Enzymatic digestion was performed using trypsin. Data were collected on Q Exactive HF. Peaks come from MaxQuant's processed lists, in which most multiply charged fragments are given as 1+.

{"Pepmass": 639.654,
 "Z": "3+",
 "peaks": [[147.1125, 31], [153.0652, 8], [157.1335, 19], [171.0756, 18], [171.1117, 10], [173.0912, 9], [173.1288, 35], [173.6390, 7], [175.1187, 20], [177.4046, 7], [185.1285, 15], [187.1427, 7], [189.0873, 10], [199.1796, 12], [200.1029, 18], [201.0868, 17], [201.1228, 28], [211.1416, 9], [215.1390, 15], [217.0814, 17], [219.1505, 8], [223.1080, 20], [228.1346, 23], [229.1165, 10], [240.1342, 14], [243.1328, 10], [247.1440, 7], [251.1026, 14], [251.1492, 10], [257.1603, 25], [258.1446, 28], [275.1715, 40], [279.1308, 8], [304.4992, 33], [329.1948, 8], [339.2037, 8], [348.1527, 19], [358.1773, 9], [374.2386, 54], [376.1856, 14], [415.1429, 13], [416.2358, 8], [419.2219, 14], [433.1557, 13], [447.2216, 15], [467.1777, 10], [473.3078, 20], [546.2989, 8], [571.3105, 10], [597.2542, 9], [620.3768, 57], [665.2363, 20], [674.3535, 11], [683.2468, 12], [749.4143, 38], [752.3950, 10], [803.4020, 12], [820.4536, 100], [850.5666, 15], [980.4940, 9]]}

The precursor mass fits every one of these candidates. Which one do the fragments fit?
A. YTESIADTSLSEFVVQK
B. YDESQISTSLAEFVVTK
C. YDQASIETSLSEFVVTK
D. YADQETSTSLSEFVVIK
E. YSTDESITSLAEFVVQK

Option E, YSTDESITSLAEFVVQK.

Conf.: very strong, 99%
Fragment annotation:
  820.4536 y7
  620.3768 y5
  374.2386 y3
  275.1715 y2
  749.4143 y6
  173.1288 int SI-28
  147.1125 y1
  258.1446 y2-17
  201.1228 int SI
  257.1603 y2-18
  228.1346 int VQ
  665.2363 b6-18
  473.3078 y4
  223.1080 a2
  157.1335 int LA-28
  348.1527 int AEF
  171.0756 int ST-18
  201.0868 int AE
  217.0814 int TD
  185.1285 int LA
  447.2216 int AEFV
  215.1390 int IT
  376.1856 int EFV
  251.1026 b2
  433.1557 int STDE
  683.2468 b6
  189.0873 int ST
  467.1777 b4
  358.1773 int EFV-18
  173.0912 int AE-28
  219.1505 int FV-28
  247.1440 int FV
  187.1427 int IT-28